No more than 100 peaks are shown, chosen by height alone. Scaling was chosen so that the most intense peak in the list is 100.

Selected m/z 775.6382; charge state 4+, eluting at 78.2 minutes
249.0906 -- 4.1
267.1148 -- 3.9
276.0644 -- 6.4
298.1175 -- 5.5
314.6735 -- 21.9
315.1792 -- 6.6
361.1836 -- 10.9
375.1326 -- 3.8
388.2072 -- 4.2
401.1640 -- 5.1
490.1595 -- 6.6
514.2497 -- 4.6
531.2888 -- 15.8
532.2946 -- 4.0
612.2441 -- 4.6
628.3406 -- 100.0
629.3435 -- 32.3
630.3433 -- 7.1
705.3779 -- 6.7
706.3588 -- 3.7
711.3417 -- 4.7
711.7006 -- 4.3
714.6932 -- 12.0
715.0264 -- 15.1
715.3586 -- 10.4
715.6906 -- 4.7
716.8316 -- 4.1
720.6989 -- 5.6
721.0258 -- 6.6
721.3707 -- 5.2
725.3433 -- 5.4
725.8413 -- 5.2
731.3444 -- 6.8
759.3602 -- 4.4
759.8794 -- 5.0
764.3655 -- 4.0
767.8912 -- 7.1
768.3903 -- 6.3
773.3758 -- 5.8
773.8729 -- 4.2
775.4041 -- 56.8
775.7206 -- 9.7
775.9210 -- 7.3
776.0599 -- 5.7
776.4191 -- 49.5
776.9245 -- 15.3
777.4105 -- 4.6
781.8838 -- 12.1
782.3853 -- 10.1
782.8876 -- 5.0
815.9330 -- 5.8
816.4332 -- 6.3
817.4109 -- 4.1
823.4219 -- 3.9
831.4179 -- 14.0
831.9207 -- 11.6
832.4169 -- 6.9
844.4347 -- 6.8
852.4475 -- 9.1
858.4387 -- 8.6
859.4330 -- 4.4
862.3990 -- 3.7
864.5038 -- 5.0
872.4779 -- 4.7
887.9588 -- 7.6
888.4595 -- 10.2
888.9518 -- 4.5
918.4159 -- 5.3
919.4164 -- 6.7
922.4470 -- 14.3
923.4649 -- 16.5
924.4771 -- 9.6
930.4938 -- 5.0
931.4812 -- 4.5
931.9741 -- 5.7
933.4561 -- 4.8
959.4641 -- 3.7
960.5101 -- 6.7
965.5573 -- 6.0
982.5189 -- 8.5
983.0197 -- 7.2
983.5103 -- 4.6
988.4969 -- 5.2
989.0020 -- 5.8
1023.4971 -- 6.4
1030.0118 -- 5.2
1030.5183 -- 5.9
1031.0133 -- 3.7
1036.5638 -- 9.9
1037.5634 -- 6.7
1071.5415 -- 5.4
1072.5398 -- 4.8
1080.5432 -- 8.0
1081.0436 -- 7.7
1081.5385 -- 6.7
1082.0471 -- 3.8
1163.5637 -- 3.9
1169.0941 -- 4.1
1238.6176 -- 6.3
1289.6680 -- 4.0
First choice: C[Carbamidomethyl]DVDIRKDLYGNIVLSGGTTM[Oxidation]FPGIGER - 0.99
Elemental formula: C133H215N37O44S2
Monoisotopic mass: 3098.5165 Da
Explained intensity: 46%
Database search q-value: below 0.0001
Organism: Ectocarpus siliculosus
Neutral mass: 3098.524 Da
Fragment annotation:
361.1836 y3 +GER
531.2888 y5 +GI
628.3406 y6 +P
314.6735 y6^2+
388.2072 y7^2+ +F
922.4470 y8 +M[Oxidation]
1023.4971 y9 +T
276.0644 b2 +C[Carbamidomethyl]D
375.1326 b3 +V
490.1595 b4 +D
725.3433 b12^2+
781.8838 b13^2+ +I
831.4179 b14^2+ +V
887.9588 b15^2+ +L
931.4812 b16^2+ +S
988.4969 b18^2+ +GG
711.3417 y14-17^2+
817.4109 y16-17^2+
716.8316 b12-17^2+
773.3758 b13-17^2+
1030.0118 b19-18^2+
1080.5432 b20-18^2+
249.0906 internal TM[Oxidation]
532.2946 y5 13C
629.3435 y6 13C
630.3433 y6 13C2
725.8413 b12^2+ 13C
773.8729 b13-17^2+ 13C
782.3853 b13^2+ 13C
782.8876 b13^2+ 13C2
831.9207 b14^2+ 13C
832.4169 b14^2+ 13C2
888.4595 b15^2+ 13C
989.0020 b18^2+ 13C
1030.5183 b19-18^2+ 13C
1031.0133 b19-18^2+ 13C2
1081.0436 b20-18^2+ 13C
1081.5385 b20-18^2+ 13C2
1082.0471 b20-18^2+ 13C3
Apparently also in the isolation window: AVDDILAFSAGETIK, charge 2, m/z 775.41; its peaks: b4 401.1640, b5 514.2497, y7 705.3779, y8 852.4475, y10 1036.5638

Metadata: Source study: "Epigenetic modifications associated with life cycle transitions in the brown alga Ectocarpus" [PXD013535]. Species: Ectocarpus siliculosus. Experimental condition: strain: Ec32; material: histones from isolated nuclei; extract: acid-extracted histones, SDS-PAGE gel band, protease digest. Protease: trypsin. For these measurements the instrument was Q Exactive HF-X and fragmentation was done by HCD.